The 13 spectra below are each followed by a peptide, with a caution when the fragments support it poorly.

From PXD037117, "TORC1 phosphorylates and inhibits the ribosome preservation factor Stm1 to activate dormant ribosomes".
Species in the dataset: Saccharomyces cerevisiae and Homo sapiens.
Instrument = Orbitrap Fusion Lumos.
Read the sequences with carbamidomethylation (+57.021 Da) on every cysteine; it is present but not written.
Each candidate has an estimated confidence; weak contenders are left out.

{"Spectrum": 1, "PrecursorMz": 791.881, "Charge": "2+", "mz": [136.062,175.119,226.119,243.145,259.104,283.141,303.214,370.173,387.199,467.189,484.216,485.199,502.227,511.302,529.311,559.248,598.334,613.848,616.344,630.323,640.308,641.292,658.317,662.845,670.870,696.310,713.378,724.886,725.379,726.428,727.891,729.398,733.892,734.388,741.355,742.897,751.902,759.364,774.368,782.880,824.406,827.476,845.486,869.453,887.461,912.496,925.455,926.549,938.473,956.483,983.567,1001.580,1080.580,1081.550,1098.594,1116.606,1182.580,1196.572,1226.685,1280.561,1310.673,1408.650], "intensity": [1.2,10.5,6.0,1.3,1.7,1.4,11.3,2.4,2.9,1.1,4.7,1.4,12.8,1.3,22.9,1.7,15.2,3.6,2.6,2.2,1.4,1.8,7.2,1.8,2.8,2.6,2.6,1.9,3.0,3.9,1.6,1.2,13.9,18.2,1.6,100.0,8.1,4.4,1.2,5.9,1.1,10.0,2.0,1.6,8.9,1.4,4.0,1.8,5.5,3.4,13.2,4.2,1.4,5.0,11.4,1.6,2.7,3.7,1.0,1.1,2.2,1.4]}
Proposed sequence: no peptide assigned
Observed mass: 1581.747 Da

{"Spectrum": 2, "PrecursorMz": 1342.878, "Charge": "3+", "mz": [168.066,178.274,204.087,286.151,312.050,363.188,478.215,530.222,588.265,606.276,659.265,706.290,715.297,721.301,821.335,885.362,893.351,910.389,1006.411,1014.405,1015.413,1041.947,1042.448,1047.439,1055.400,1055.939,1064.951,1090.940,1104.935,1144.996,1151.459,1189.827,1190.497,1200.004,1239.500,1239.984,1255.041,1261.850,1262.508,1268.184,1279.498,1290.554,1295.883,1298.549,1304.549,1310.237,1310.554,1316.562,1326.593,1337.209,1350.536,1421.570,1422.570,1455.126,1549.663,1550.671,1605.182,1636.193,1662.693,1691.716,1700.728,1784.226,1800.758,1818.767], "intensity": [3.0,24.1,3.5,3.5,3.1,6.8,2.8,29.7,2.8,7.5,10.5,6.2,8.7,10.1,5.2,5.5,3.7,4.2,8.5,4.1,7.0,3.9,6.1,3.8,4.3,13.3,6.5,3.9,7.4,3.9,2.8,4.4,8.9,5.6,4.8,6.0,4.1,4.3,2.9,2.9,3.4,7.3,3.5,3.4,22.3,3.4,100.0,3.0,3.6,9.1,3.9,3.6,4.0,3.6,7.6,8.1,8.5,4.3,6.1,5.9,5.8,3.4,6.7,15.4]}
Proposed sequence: REEDEPEERSGDET[Phospho]PGSEVPGDKAAEEQGDDQDSEK (confidence 70%); REEDEPEERS[Phospho]GDETPGSEVPGDKAAEEQGDDQDSEK (confidence 25%)
Observed mass: 4025.612 Da
Annotated peaks, taking the likeliest candidate:
m/z 286.151: b2
m/z 363.188: y3
m/z 478.215: y4
m/z 530.222: b4
m/z 588.265: y5-H2O
m/z 606.276: y5
m/z 659.265: b5
m/z 706.290: b12-H2O++
m/z 715.297: b12++
m/z 721.301: y6
m/z 821.335: b14-H3PO4++
m/z 885.362: b7
m/z 893.351: y8
m/z 1006.411: b18-H3PO4++
m/z 1014.405: b8
m/z 1055.400: b18++
m/z 1055.939: b19-H3PO4++
m/z 1104.935: b19++
m/z 1190.497: b22-H3PO4++
m/z 1279.498: y11
m/z 1337.209: precursor-NH3+++
m/z 1350.536: y12
m/z 1421.570: y13
m/z 1422.570: y13 iso1
m/z 1549.663: y14
m/z 1550.671: y14 iso1
m/z 1800.758: y17-H2O
m/z 1818.767: y17

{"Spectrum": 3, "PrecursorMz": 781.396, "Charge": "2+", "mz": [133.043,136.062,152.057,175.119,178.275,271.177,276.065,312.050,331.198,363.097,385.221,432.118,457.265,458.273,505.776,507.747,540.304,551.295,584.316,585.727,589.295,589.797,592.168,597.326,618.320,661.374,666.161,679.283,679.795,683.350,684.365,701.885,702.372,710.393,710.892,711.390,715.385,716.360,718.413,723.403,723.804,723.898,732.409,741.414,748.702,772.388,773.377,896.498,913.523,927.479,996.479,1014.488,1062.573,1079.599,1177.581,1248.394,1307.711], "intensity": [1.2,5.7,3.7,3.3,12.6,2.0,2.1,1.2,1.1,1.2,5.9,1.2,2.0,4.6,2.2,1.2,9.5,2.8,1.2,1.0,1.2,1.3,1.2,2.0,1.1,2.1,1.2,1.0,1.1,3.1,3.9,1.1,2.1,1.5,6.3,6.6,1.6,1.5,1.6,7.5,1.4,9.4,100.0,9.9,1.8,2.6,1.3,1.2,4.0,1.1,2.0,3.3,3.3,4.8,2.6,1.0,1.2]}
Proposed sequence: unassigned
Observed mass: 1560.777 Da

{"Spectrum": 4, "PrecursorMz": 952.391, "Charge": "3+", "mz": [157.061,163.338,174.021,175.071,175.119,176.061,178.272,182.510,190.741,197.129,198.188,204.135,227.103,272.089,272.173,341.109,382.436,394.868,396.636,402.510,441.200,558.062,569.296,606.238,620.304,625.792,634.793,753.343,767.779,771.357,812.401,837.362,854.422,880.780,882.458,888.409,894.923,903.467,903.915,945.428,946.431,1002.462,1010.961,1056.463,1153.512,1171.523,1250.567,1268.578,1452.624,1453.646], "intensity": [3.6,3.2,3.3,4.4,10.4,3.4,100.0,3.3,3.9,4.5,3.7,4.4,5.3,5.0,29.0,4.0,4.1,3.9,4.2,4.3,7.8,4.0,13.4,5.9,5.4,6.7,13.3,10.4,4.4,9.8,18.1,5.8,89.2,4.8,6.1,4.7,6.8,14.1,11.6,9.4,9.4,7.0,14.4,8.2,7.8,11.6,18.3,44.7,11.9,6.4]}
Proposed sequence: no reliable match
Observed mass: 2854.151 Da

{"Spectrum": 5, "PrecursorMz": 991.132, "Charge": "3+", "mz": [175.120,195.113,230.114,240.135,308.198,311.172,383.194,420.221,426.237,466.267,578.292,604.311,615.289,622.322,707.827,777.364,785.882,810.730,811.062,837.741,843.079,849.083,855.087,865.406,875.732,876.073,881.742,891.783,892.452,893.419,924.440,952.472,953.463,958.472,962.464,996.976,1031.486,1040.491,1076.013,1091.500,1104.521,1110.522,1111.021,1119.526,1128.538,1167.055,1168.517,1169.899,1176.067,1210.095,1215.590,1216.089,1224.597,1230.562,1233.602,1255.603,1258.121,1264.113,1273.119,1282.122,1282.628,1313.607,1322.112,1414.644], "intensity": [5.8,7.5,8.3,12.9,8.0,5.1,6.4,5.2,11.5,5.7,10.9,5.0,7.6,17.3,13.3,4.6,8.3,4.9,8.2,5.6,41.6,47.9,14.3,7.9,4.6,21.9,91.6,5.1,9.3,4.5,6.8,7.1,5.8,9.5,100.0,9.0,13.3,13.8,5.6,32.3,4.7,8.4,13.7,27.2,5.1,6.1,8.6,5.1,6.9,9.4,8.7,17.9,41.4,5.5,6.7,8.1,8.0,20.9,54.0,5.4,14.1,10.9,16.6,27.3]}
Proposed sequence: AEKPPLSASS[Phospho]PQQRPPEPETGESAGTSR (confidence 95%)
Monoisotopic mass: 2970.3720 Da
Intensity explained: 60%
Bond coverage: 13 of 27
Observed mass: 2970.374 Da
Annotated peaks:
m/z 175.120: y1
m/z 195.113: PP internal
m/z 230.114: AGT internal
m/z 308.198: PPL internal
m/z 311.172: b3-H2O
m/z 420.221: y4
m/z 426.237: b4
m/z 466.267: PPLSA internal
m/z 578.292: y6
m/z 707.827: y14++
m/z 777.364: y15-NH3++
m/z 785.882: y15++
m/z 865.406: y9
m/z 881.742: y25+++
m/z 924.440: y26+++
m/z 953.463: y18-H2O++
m/z 958.472: precursor-H3PO4+++
m/z 962.464: y18++
m/z 996.976: y19-H3PO4++
m/z 1040.491: y20-H3PO4++
m/z 1076.013: y21-H3PO4++
m/z 1091.500: y11
m/z 1104.521: b20++
m/z 1119.526: y22-H3PO4++
m/z 1168.517: y22++
m/z 1176.067: y23-H3PO4++
m/z 1224.597: y24-H3PO4++
m/z 1273.119: y25-H3PO4++
m/z 1313.607: y25-NH3++
m/z 1322.112: y25++
m/z 1414.644: y14

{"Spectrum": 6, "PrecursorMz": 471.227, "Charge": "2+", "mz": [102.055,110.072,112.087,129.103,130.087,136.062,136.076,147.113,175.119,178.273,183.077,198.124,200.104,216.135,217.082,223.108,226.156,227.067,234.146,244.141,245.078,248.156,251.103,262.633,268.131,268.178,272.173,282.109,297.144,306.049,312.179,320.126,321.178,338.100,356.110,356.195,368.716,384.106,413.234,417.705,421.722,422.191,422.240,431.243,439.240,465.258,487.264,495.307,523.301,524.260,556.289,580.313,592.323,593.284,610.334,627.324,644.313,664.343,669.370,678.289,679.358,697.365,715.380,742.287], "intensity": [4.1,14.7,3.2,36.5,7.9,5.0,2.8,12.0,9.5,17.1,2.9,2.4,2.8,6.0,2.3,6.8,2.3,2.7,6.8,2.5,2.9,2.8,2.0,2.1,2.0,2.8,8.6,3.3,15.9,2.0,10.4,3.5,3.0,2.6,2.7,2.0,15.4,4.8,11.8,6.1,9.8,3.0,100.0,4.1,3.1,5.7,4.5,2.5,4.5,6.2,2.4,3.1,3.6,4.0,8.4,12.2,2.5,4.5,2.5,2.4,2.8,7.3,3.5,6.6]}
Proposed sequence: RSPS[Phospho]LSSK (confidence 70%); RS[Phospho]PSLSSK (confidence 20%); RSPSLS[Phospho]SK (confidence 5%)
Observed mass: 940.439 Da
Annotated peaks, taking the likeliest candidate:
m/z 112.087: imm. R-NH3
m/z 129.103: y1-H2O
m/z 130.087: y1-NH3
m/z 147.113: y1
m/z 216.135: y2-H2O
m/z 234.146: y2
m/z 244.141: b2
m/z 321.178: y3
m/z 422.240: precursor-H3PO4++
m/z 523.301: b5-H3PO4
m/z 610.334: b6-H3PO4
m/z 697.365: b7-H3PO4

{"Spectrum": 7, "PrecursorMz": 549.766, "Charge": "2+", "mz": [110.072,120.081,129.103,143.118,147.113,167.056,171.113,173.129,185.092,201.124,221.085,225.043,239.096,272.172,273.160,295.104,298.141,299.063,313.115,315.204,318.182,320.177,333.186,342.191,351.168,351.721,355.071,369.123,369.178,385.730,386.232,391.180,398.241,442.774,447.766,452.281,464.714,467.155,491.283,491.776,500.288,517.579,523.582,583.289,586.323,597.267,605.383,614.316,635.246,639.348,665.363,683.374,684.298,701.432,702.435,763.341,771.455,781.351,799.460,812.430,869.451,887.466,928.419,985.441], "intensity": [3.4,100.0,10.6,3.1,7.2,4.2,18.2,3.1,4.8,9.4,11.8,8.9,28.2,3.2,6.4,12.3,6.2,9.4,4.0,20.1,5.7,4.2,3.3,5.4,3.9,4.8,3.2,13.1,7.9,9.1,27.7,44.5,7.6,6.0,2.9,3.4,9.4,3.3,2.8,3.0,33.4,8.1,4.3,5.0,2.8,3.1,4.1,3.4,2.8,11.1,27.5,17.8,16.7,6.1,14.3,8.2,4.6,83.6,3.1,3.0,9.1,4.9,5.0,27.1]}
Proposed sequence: IGFPSTT[Phospho]PAK (confidence 90%); IGFPST[Phospho]TPAK (confidence 5%)
Monoisotopic mass: 1097.5158 Da
Intensity explained: 56%
Bond coverage: 7 of 9
Observed mass: 1097.517 Da
Annotated peaks, taking the likeliest candidate:
m/z 120.081: imm. F
m/z 129.103: y1-H2O
m/z 143.118: a2
m/z 147.113: y1
m/z 171.113: b2
m/z 185.092: PS internal
m/z 201.124: y2-NH3
m/z 315.204: y3
m/z 318.182: b3
m/z 342.191: y7-H3PO4++
m/z 391.180: y7++
m/z 398.241: y4-H3PO4
m/z 464.714: y8++
m/z 467.155: PSTT[Phospho] internal
m/z 586.323: y6-H3PO4
m/z 597.267: y5
m/z 635.246: PSTT[Phospho]PA internal
m/z 683.374: y7-H3PO4
m/z 684.298: y6
m/z 763.341: y7-H2O
m/z 781.351: y7
m/z 887.466: y9-H3PO4
m/z 928.419: y8
m/z 985.441: y9

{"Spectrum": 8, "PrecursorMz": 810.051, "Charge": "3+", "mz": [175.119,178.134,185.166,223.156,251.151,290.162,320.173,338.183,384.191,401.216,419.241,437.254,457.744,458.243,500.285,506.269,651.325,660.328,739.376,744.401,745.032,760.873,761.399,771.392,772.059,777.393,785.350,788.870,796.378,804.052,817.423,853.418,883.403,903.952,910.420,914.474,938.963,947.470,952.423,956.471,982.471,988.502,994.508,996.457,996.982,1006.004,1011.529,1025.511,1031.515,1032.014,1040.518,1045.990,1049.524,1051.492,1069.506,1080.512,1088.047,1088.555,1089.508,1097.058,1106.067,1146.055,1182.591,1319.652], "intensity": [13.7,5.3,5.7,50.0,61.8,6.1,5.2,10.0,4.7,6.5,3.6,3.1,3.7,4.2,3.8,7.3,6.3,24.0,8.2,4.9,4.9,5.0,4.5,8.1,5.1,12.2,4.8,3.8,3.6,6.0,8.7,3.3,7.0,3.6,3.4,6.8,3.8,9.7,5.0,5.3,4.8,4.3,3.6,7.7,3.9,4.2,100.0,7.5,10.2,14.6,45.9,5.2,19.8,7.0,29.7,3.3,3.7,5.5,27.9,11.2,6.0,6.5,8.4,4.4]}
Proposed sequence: HLSVSSQNPGRSS[Phospho]PPPGYVPER (confidence 90%); HLSVSSQNPGRS[Phospho]SPPPGYVPER (confidence 10%)
Monoisotopic mass: 2427.1332 Da
Intensity explained: 69%
Bond coverage: 13 of 21
Observed mass: 2427.131 Da
Annotated peaks, taking the likeliest candidate:
m/z 175.119: y1
m/z 223.156: a2
m/z 251.151: b2
m/z 320.173: b3-H2O
m/z 338.183: b3
m/z 384.191: y3-NH3
m/z 401.216: y3
m/z 419.241: b4-H2O
m/z 437.254: b4
m/z 457.744: y8++
m/z 458.243: y8++ iso1
m/z 500.285: y4
m/z 506.269: y9++
m/z 660.328: b13-H3PO4++
m/z 739.376: b7
m/z 777.393: precursor-H3PO4+++
m/z 804.052: precursor-H2O+++
m/z 817.423: y7
m/z 853.418: b8
m/z 883.403: b17++
m/z 903.952: y17-H3PO4++
m/z 914.474: y8
m/z 947.470: y18-H3PO4++
m/z 994.508: y9-NH3
m/z 996.457: y18++
m/z 1011.529: y9
m/z 1040.518: y20-H3PO4++
m/z 1045.990: y19++
m/z 1089.508: y20++
m/z 1097.058: y21-H3PO4++
m/z 1146.055: y21++
m/z 1319.652: b13-H3PO4

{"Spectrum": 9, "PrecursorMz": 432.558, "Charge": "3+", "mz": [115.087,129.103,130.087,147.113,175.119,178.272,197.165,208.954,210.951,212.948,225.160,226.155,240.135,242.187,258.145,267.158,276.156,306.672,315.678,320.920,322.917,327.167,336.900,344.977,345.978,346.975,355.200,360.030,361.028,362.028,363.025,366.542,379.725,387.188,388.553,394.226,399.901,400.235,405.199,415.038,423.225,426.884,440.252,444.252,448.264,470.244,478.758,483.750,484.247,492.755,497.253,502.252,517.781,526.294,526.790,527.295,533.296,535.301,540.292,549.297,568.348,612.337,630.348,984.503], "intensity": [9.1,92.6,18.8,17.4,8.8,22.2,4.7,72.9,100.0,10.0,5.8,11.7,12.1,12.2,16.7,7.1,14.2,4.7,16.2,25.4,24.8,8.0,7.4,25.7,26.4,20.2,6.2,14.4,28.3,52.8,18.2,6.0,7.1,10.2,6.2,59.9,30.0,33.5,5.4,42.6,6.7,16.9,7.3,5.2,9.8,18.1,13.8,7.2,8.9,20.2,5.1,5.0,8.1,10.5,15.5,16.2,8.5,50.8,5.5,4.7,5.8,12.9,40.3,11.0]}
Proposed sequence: KLS[Phospho]EKPKEEK (confidence 99%)
Monoisotopic mass: 1294.6534 Da
Intensity explained: 38%
Bond coverage: 7 of 9
Observed mass: 1294.652 Da
Annotated peaks:
m/z 129.103: y1-H2O
m/z 130.087: y1-NH3
m/z 147.113: y1
m/z 225.160: b2-NH3
m/z 242.187: b2
m/z 258.145: y2-H2O
m/z 276.156: y2
m/z 306.672: y5-H2O++
m/z 315.678: y5++
m/z 355.200: EKP internal
m/z 379.725: y6++
m/z 387.188: y3-H2O
m/z 399.901: precursor-H3PO4+++
m/z 400.235: precursor-H3PO4+++ iso1
m/z 405.199: y3
m/z 426.884: precursor-NH3+++
m/z 440.252: b4-H3PO4
m/z 478.758: y8-H3PO4++
m/z 484.247: PKEE internal
m/z 502.252: b8-NH3++
m/z 526.294: b9-H3PO4++
m/z 533.296: y4
m/z 535.301: y9-H3PO4++
m/z 568.348: b5-H3PO4
m/z 612.337: y5-H2O
m/z 630.348: y5

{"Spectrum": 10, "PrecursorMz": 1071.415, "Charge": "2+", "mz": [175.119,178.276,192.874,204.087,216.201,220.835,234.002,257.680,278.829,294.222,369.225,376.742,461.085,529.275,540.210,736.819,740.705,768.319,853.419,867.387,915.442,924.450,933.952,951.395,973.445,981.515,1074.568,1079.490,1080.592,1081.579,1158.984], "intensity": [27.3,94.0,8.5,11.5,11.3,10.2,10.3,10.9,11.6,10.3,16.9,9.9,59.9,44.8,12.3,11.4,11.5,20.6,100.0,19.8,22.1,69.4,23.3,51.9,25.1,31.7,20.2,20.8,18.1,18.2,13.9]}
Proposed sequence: unknown
Observed mass: 2140.815 Da

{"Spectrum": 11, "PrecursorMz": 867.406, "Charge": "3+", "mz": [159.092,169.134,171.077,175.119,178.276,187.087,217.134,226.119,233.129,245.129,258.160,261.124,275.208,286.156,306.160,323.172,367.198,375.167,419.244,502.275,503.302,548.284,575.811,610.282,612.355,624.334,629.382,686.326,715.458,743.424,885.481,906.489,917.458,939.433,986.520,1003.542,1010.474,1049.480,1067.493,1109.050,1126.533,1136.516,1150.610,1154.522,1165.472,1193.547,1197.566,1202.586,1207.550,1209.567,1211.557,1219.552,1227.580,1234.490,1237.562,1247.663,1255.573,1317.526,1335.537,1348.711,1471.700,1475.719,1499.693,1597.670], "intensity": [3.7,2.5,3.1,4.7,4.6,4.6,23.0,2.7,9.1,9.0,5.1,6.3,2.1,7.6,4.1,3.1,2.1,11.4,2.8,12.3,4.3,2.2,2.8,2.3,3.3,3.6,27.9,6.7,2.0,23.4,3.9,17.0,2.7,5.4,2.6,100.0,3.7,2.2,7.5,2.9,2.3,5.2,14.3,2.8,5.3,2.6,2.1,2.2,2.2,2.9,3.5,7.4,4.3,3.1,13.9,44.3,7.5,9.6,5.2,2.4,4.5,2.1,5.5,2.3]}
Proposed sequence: VWEDRPSS[Phospho]AGSTPFPYNPLIMR (confidence 50%); VWEDRPS[Phospho]SAGSTPFPYNPLIMR (confidence 45%)
Observed mass: 2599.196 Da
Annotated peaks, taking the likeliest candidate:
m/z 159.092: imm. W
m/z 175.119: y1
m/z 217.134: PF-CO internal
m/z 233.129: PY-CO internal
m/z 245.129: PF internal
m/z 258.160: a2
m/z 261.124: PY internal
m/z 286.156: b2
m/z 306.160: y2
m/z 375.167: PYN internal
m/z 419.244: y3
m/z 502.275: y8++
m/z 575.811: y9++
m/z 612.355: y5-NH3
m/z 624.334: y10++
m/z 629.382: y5
m/z 686.326: b5
m/z 743.424: y6
m/z 906.489: y7
m/z 939.433: b8-H3PO4
m/z 986.520: y8-NH3
m/z 1003.542: y8
m/z 1010.474: b9-H3PO4
m/z 1067.493: b10-H3PO4
m/z 1109.050: y20-H3PO4++
m/z 1150.610: y9
m/z 1154.522: b11-H3PO4
m/z 1165.472: b10
m/z 1234.490: b11-H2O
m/z 1247.663: y10
m/z 1255.573: b12-H3PO4
m/z 1335.537: b12-H2O
m/z 1348.711: y11
m/z 1499.693: b14-H3PO4
m/z 1597.670: b14

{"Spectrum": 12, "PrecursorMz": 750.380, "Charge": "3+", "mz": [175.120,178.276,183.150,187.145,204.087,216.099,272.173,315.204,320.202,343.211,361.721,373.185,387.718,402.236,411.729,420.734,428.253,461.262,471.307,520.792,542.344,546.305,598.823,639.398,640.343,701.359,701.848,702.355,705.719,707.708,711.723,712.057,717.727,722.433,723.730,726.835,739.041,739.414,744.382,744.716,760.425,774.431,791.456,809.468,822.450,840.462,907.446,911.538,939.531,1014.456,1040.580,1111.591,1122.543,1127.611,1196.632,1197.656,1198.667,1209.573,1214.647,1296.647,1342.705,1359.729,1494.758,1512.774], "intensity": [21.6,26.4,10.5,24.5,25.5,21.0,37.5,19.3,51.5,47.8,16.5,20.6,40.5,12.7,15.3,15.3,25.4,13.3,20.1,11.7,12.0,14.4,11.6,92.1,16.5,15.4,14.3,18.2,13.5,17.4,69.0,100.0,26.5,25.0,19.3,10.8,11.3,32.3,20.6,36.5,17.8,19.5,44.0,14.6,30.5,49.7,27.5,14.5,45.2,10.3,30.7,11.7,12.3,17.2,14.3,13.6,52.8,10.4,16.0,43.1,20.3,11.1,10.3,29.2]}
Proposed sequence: ESRPGLVTVTSSQST[Phospho]PAKAPR (confidence 95%)
Monoisotopic mass: 2248.1213 Da
Intensity explained: 56%
Bond coverage: 15 of 20
Observed mass: 2248.118 Da
Annotated peaks:
m/z 175.120: y1
m/z 216.099: SQ internal
m/z 272.173: y2
m/z 320.202: y6++
m/z 343.211: y3
m/z 361.721: y7-H3PO4++
m/z 373.185: b3
m/z 411.729: b8-H2O++
m/z 420.734: b8++
m/z 461.262: b9-H2O++
m/z 471.307: y4
m/z 520.792: b10++
m/z 542.344: y5
m/z 598.823: b12-H2O++
m/z 639.398: y6
m/z 640.343: b6
m/z 717.727: precursor-H3PO4+++
m/z 722.433: y7-H3PO4
m/z 739.414: b7
m/z 744.382: precursor-H2O+++
m/z 744.716: precursor-NH3+++
m/z 809.468: y8-H3PO4
m/z 822.450: b8-H2O
m/z 840.462: b8
m/z 907.446: y8
m/z 911.538: a9
m/z 939.531: b9
m/z 1040.580: b10
m/z 1111.591: y11-H3PO4
m/z 1122.543: y10
m/z 1127.611: b11
m/z 1196.632: b12-H2O
m/z 1209.573: y11
m/z 1214.647: b12
m/z 1342.705: b13
m/z 1512.774: b15-H3PO4

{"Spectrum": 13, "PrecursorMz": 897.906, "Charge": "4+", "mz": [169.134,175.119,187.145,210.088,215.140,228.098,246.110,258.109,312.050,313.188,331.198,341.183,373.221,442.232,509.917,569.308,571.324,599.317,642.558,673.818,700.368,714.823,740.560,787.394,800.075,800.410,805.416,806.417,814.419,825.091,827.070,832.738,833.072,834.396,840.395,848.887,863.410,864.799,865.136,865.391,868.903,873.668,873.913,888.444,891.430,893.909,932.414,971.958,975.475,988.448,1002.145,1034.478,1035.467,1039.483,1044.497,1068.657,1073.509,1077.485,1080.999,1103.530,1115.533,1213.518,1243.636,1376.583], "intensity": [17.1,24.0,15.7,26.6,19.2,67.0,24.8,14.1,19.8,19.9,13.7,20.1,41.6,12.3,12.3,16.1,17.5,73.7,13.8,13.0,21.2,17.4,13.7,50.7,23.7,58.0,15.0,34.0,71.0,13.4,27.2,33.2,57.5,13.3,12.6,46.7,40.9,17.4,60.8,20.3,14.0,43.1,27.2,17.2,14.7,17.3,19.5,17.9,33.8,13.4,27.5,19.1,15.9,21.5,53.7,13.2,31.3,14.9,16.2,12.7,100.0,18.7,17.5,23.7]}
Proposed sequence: GSTIETEQKEDKGEDSEPVTSKAS[Phospho]STSTPEPTR (confidence 85%); GSTIETEQKEDKGEDSEPVTSKASS[Phospho]TSTPEPTR (confidence 10%)
Monoisotopic mass: 3587.6000 Da
Intensity explained: 48%
Bond coverage: 15 of 32
Observed mass: 3587.595 Da
Annotated peaks, taking the likeliest candidate:
m/z 175.119: y1
m/z 187.145: TI-CO internal
m/z 215.140: TI internal
m/z 228.098: b3-H2O
m/z 246.110: b3
m/z 258.109: EQ internal
m/z 341.183: b4-H2O
m/z 373.221: y3
m/z 599.317: y5
m/z 673.818: b12++
m/z 700.368: y6
m/z 714.823: y13++
m/z 787.394: y7
m/z 814.419: y16-H3PO4++
m/z 863.410: y16++
m/z 888.444: y8
m/z 932.414: b17++
m/z 975.475: y9
m/z 1034.478: y28+++
m/z 1044.497: y10-H3PO4
m/z 1077.485: y29+++
m/z 1080.999: b20++
m/z 1103.530: b10
m/z 1115.533: y11-H3PO4
m/z 1213.518: y11
m/z 1243.636: y12-H3PO4